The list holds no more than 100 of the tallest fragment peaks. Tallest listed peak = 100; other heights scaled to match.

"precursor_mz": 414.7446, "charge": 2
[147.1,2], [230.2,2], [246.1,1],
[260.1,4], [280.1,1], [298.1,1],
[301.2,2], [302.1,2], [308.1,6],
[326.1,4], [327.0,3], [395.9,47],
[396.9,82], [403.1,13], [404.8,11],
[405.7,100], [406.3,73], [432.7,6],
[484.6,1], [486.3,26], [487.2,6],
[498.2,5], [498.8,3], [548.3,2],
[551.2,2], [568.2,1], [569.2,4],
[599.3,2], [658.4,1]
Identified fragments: y(1) +K = 147.1, y(2) +I = 260.1, y(4) +PE = 486.3, b(5) = 569.2, b(3)-NH3 = 326.1, b(5)-H2O = 551.2, prec-H2O 2+ = 405.7, y(4) M+1 = 487.2
Best candidate: QTLPEIK
Assignment confidence: 90%
Mods: none; Chemical formula: C37H65N9O12; Monoisotopic mass: 827.4753 Da; Bond coverage: 3 of 6; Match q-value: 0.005; Organism: Saccharomyces cerevisiae; Residues the ladder does not order: Q1-L3, P4-E5

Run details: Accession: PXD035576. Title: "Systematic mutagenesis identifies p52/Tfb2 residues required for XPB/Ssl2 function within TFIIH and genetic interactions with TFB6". Species of origin: Saccharomyces cerevisiae. Experimental condition: material: Rad3-protein A immunoprecipitate (TFIIH) from whole-cell extract; medium: CSM minus leucine; extract: IgG pull-down, TEV elution, trypsin digest. enzyme=trypsin. Source instrument: Orbitrap Eclipse. Low-resolution MS/MS; allow 0.5 m/z on fragment masses.